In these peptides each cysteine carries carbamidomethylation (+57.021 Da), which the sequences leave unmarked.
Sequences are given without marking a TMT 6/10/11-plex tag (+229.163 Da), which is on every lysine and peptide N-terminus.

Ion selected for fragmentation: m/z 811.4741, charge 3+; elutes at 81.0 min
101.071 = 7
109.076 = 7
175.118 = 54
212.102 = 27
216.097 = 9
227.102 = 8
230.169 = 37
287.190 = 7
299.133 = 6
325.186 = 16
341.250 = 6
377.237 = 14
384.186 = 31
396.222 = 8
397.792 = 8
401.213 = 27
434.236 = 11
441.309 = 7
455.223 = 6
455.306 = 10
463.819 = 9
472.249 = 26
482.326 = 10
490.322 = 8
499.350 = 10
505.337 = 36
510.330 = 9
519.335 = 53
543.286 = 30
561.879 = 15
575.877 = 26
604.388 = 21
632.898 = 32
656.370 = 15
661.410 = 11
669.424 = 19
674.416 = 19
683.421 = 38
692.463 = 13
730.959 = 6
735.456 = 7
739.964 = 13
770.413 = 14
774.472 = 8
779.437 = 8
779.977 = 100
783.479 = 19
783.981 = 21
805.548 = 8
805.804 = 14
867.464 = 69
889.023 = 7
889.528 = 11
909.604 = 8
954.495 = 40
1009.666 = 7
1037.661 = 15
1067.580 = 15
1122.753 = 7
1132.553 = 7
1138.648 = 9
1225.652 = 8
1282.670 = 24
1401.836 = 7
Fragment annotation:
mz,ion
175.118,y1
401.213,y3
472.249,y4
543.286,y5
656.370,y6
770.413,y7
867.464,y8
434.236,y8++
954.495,y9
1067.580,y10
1225.652,y12
1282.670,y13
499.350,b2
909.604,b6
455.306,b6++
1037.661,b7
519.335,b7++
575.877,b8++
604.388,b9++
632.898,b10++
683.421,b11++
739.964,b12++
783.479,b13++
889.023,b15++
384.186,y3-NH3
455.223,y4-NH3
482.326,b2-NH3
692.463,b4-NH3
805.548,b5-NH3
510.330,b7-H2O++
674.416,b11-H2O++
730.959,b12-H2O++
774.472,b13-H2O++
1009.666,a7
805.804,p-NH3+++
212.102,internal PN
216.097,internal SQ
227.102,internal PE
299.133,internal SPN
325.186,internal PNL
396.222,internal PNLA
101.071,imm Q
230.169,whole tag
783.981,b13++ M+1
889.528,b15++ M+1
Proposed sequence: LRPLLSQLGGTLSPNLAAPER
Reliability: 0.99
Molecular formula: C105[13C]4H187N30[15N]O31; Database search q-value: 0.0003; From protein: Rho guanine nucleotide exchange factor 1 (Arhgef1, Q61210); Organism: Mus musculus; Precursor neutral mass: 2431.400 Da; Order taken from the database: L1-R2, P3-S6, P19-E20

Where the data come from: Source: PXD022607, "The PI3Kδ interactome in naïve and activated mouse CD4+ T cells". Material from Mus musculus was analysed. Sample conditions: material: CD4+ T cell blasts; extract: streptavidin affinity purification; mixed: p110δ-AviTag vs control pull-down, unstimulated vs TCR-stimulated. Proteins were proteolysed with trypsin. The instrument in this experiment was Q Exactive Plus; ions were fragmented by HCD.